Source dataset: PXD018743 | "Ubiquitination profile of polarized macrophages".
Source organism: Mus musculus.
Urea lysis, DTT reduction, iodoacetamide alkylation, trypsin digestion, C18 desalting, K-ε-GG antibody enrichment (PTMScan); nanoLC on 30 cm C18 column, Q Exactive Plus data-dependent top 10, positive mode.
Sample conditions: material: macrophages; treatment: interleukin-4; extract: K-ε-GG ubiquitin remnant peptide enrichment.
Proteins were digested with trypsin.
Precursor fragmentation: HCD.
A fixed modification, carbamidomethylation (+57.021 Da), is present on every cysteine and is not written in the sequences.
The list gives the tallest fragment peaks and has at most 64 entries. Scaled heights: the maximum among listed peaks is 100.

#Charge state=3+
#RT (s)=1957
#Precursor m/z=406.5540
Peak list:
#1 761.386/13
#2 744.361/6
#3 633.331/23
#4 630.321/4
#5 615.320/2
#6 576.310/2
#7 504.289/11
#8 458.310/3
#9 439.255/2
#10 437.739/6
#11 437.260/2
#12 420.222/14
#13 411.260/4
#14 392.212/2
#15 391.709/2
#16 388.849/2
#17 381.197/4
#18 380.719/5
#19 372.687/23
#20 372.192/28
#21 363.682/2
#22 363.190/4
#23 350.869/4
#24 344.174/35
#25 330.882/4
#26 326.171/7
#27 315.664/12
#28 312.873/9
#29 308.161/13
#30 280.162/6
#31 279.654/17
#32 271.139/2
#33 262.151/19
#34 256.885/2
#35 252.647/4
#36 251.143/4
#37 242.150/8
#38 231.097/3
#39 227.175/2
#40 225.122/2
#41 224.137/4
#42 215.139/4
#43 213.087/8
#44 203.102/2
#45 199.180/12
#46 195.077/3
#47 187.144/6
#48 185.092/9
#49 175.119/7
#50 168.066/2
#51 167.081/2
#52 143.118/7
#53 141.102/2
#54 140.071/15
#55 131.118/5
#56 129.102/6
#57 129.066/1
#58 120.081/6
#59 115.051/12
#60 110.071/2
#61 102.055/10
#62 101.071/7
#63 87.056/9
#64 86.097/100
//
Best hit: ETLLQEK[GG]SR [99%]
Elemental formula: C50H88N16O19; Theoretical neutral mass: 1216.6412 Da; Explained intensity: 59%; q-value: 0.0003; Protein: Bromodomain adjacent to zinc finger domain protein 1A (Baz1a, O88379); Species: Mus musculus; Stretches of unproven order: E1-T2
What each peak is: 86.10 -> Imm-L/I, 101.07 -> Imm-Q, 102.06 -> a1, 175.12 -> y1, 187.14 -> internal TL-CO, 199.18 -> internal LL-CO, 203.10 -> a2, 213.09 -> b2-H2O, 215.14 -> internal TL, 227.18 -> internal LL, 231.10 -> b2, 242.15 -> internal LQ, 252.65 -> y3 2+, 262.15 -> y2, 308.16 -> y4-H2O 2+, 326.17 -> b3-H2O, 372.19 -> y5-H2O 2+, 372.69 -> y5-NH3 2+, 381.20 -> y5 2+, 437.74 -> y6 2+, 439.26 -> b4-H2O, 504.29 -> y3, 615.32 -> y4-H2O, 633.33 -> y4, 744.36 -> y5-NH3, 761.39 -> y5